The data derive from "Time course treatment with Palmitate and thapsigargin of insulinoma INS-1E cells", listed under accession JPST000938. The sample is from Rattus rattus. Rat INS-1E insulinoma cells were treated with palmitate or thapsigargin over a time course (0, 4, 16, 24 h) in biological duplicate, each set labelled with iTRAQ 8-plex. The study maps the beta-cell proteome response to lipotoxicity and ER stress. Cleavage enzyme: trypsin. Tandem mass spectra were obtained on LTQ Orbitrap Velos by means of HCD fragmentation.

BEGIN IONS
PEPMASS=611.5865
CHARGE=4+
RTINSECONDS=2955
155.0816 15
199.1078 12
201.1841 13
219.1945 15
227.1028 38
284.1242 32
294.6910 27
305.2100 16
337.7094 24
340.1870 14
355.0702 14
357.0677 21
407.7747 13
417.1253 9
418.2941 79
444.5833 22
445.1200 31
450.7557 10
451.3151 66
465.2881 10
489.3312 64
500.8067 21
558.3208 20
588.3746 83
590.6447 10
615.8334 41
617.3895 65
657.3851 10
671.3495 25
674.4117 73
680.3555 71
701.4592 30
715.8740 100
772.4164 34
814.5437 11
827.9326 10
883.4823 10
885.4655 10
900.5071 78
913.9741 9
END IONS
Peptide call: (itraq8)-LAQGPELAEDDADLLHK(itraq8)
Match probability: 99%
Mods: an iTRAQ 8-plex tag on the N-terminus and an iTRAQ 8-plex tag on K17
Formula: C93[13C]14H175N27[15N]2O35
Cleavages seen: 15 of 16
Source protein: Actin-binding protein WASF1 (Wasf1, Q5BJU7)
Residues: 207-223
Measured neutral mass: 2442.317 Da
Ion assignments: y1 at 451.3151, y2 at 588.3746, y2++ at 294.6910, y3 at 701.4592, y4 at 814.5437, y4++ at 407.7747, y5++ at 465.2881, y6++ at 500.8067, y7++ at 558.3208, y8++ at 615.8334, y9++ at 680.3555, y10++ at 715.8740, y11++ at 772.4164, y13++ at 885.4655, y13+++ at 590.6447, y14++ at 913.9741, b1 at 418.2941, b2 at 489.3312, b3 at 617.3895, b4 at 674.4117, b6 at 900.5071, y9-H2O++ at 671.3495, y12-H2O++ at 827.9326, b4-NH3 at 657.3851, b6-NH3 at 883.4823, internal GP at 155.0816, internal PE-CO at 199.1078, internal PE at 227.1028, internal GPE at 284.1242, internal PEL at 340.1870, internal DDAD at 417.1253, intact tag at 305.2100